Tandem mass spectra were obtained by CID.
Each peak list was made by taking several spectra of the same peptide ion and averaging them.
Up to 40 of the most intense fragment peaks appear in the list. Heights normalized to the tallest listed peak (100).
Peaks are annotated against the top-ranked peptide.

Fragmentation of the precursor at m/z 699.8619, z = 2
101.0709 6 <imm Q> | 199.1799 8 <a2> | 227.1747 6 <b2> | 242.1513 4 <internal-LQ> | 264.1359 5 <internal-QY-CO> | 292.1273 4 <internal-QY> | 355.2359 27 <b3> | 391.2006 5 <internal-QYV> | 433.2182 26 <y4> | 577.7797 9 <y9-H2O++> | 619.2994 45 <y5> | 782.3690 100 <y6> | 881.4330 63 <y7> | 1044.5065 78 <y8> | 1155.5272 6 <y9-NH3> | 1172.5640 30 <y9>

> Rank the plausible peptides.
LLQYVYWSNGR
Match confidence: 99%

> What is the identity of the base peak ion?
It is y6 at m/z 782.3690: the last 6 residues (YWSNGR), charge 1+.

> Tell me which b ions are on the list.
b2 and b3.

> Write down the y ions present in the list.
y4, y5, y6, y7, y8 and y9.